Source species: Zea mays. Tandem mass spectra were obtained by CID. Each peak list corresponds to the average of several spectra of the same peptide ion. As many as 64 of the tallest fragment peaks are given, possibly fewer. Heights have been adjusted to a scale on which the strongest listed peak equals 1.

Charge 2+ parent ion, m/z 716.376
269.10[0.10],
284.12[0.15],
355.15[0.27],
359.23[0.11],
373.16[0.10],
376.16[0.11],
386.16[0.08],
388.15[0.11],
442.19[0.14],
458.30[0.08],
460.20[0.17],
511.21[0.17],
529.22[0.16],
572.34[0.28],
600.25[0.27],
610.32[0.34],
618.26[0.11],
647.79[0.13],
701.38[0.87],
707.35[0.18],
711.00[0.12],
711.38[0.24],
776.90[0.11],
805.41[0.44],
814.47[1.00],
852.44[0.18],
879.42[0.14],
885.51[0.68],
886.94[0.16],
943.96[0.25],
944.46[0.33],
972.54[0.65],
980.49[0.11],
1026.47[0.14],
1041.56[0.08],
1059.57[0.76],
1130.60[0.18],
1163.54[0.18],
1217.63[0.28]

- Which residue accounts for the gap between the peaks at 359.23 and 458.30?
  That is a gap of 99.07, so it matches valine (V) (residue mass 99.07).

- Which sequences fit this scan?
  DVSASSAIENVALR
Conf.: very high, 99%

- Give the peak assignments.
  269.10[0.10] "n/a",
284.12[0.15] "b3-H2O",
355.15[0.27] "b4-H2O",
359.23[0.11] "y3",
373.16[0.10] "b4",
376.16[0.11] "n/a",
386.16[0.08] "n/a",
388.15[0.11] "n/a",
442.19[0.14] "b5-H2O",
458.30[0.08] "y4",
460.20[0.17] "b5",
511.21[0.17] "n/a",
529.22[0.16] "b6-H2O",
572.34[0.28] "y5",
600.25[0.27] "b7-H2O",
610.32[0.34] "n/a",
618.26[0.11] "b7",
647.79[0.13] "n/a",
701.38[0.87] "y6",
707.35[0.18] "precursor-H2O++",
711.00[0.12] "n/a",
711.38[0.24] "n/a",
776.90[0.11] "n/a",
805.41[0.44] "n/a",
814.47[1.00] "y7",
852.44[0.18] "n/a",
879.42[0.14] "n/a",
885.51[0.68] "y8",
886.94[0.16] "n/a",
943.96[0.25] "n/a",
944.46[0.33] "n/a",
972.54[0.65] "y9",
980.49[0.11] "n/a",
1026.47[0.14] "n/a",
1041.56[0.08] "y10-H2O",
1059.57[0.76] "y10",
1130.60[0.18] "y11",
1163.54[0.18] "n/a",
1217.63[0.28] "y12"

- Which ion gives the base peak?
  What appears at m/z 814.47 is y7, namely the last 7 residues (IENVALR), charge 1+.

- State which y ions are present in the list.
  y3, y4, y5, y6, y7, y8, y9, y10, y11 and y12.

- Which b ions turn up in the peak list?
  b4, b5 and b7.

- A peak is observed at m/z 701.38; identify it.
  What appears at m/z 701.38 is y6, namely the last 6 residues (ENVALR), charge 1+.